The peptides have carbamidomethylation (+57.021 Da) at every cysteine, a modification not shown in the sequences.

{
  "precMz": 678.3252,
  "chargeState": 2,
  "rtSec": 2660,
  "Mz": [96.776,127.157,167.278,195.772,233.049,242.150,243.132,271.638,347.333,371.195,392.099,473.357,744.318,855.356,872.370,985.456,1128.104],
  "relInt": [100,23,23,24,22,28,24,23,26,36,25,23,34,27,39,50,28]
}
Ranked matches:
1. AGLELQEEDHSK [90%]
PTMs: none; Theoretical neutral mass: 1354.6365 Da; Precursor error: -0.5 ppm; Share of listed intensity explained: 39%; Source protein: Protein AroA(G) (aroA, P39912); Organism: Bacillus subtilis; Neutral mass: 1354.636 Da; Order taken from the database: A1-L3, E7-D9, H10-K12
Identified fragments: 744.318 y6, 872.370 y7, 242.150 b3, 371.195 b4, 985.456 b9, 855.356 y7-NH3

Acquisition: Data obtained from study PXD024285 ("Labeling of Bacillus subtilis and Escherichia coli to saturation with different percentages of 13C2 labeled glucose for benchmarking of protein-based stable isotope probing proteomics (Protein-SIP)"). The study covers Escherichia coli and Bacillus subtilis subsp. subtilis 6051-HGW. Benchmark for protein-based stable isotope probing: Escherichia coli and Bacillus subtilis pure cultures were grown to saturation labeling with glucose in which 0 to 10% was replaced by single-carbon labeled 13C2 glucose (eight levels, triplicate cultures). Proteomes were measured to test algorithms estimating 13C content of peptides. Conditions of this sample: strain: ATCC 6051; material: cells; medium: Bacillus minimal medium with glucose; treatment: glucose-2-13C labeling; dose: 0% 13C2 glucose (natural abundance). The proteins had been digested by trypsin. The fragmentation method was HCD, and the measurements were made on Q Exactive Plus.